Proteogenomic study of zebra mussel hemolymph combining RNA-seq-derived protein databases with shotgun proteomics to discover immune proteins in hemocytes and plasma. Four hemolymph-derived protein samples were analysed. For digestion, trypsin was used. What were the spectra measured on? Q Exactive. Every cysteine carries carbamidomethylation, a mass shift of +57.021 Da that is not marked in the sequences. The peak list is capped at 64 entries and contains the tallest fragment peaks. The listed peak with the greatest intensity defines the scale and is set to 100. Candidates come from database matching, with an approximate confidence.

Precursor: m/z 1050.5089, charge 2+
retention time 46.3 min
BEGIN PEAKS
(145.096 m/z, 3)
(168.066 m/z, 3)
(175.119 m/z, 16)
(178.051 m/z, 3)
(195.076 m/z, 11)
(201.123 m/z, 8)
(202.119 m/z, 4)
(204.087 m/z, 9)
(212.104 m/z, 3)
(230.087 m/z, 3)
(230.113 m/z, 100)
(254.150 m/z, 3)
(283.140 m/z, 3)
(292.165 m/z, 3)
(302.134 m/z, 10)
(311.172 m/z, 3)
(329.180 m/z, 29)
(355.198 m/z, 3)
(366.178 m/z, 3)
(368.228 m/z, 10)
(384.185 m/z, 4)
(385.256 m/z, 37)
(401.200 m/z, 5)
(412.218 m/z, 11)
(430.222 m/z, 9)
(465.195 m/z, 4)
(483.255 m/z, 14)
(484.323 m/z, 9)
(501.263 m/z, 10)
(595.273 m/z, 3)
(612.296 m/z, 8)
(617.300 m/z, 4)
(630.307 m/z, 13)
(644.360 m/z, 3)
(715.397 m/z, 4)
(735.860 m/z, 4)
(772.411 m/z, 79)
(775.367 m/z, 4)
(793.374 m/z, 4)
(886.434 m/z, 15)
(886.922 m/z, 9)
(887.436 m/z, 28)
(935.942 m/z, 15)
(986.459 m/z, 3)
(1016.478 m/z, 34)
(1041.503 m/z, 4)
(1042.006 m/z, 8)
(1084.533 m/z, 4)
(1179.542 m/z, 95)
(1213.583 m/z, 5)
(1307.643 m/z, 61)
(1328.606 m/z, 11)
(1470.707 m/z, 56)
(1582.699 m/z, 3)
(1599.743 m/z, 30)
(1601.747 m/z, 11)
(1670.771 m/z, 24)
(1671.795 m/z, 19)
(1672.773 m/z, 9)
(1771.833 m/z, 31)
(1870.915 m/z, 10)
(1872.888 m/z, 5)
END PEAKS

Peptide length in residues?
The peptide has 18 residues.

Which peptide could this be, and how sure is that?
TQVTAEYKYEDGACVPLR
Estimated probability: 0.99
Other contenders: none found

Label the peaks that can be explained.
y1 = 175.119, y3 = 385.256, y4 = 484.323, y5 = 644.360, y6 = 715.397, y7 = 772.411, y8 = 887.436, y9 = 1016.478, y10 = 1179.542, y11 = 1307.643, y12 = 1470.707, y12^2 = 735.860, y13 = 1599.743, y14 = 1670.771, y15 = 1771.833, y15^2 = 886.434, y16 = 1870.915, y16^2 = 935.942, b2 = 230.113, b3 = 329.180, b4 = 430.222, b5 = 501.263, b6 = 630.307, b7 = 793.374, b9 = 1084.533, b10 = 1213.583, b11 = 1328.606, y3-NH3 = 368.228, y13-NH3 = 1582.699, b2-H2O = 212.104, b3-H2O = 311.172, b4-H2O = 412.218, b5-H2O = 483.255, b6-H2O = 612.296, b7-H2O = 775.367, a2 = 202.119, precursor-H2O^2 = 1041.503, precursor-NH3^2 = 1042.006, int(VT) = 201.123, int(YK) = 292.165, int(TAE) = 302.134, int(VTAE) = 401.200, int(TAEY) = 465.195

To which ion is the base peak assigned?
The signal at m/z 230.113 is annotated b2: the first 2 residues (TQ), charge 1+.

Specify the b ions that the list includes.
b2, b3, b4, b5, b6, b7, b9, b10 and b11.

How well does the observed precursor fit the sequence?
The calculated m/z is 1050.5070, so the error is +1.9 ppm.

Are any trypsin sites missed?
The chain stayed uncut after K8, which makes 1.